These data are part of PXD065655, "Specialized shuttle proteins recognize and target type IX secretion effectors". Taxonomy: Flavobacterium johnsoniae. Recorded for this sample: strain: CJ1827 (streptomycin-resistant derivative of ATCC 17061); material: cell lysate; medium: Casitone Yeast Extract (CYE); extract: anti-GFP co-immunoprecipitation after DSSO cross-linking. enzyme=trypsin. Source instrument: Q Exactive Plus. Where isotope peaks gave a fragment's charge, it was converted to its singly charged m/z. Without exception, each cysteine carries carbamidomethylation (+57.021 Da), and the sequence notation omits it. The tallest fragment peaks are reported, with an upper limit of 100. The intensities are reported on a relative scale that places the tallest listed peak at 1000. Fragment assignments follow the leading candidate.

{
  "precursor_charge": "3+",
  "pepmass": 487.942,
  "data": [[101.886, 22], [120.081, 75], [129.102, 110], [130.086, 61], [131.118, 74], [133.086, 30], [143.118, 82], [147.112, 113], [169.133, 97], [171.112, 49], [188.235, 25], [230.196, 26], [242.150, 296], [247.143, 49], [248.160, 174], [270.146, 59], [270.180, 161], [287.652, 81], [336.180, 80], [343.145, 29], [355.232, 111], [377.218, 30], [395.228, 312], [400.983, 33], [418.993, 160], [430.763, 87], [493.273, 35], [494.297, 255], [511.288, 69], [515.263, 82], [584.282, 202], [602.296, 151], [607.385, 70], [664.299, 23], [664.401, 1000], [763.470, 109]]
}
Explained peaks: [(147.112, "y1 +K"), (248.160, "y2 +T"), (395.228, "y3 +F"), (494.297, "y4 +V"), (607.385, "y5 +L"), (664.401, "y6 +G"), (763.470, "y7 +V"), (430.763, "y8²⁺ +P"), (242.150, "b2 +IQ"), (355.232, "b3 +L"), (515.263, "b4 +C"), (602.296, "b5 +S"), (129.102, "y1-H2O"), (130.086, "y1-NH3"), (377.218, "y3-H2O"), (584.282, "b5-H2O"), (143.118, "internal GL-CO"), (171.112, "internal GL"), (247.143, "internal VF"), (270.180, "internal VGL"), (120.081, "imm F")]
Best candidate: IQLCSPVGLVFTK
Estimated confidence: 99%
Not ruled out: none
Mods: only the fixed ones | Molecular formula: C67H112N16O18S | Matched intensity: 81% | Cleavages seen: 11 of 12 | Observed mass: 1460.804 Da | Order not fixed by the main ion series: I1-Q2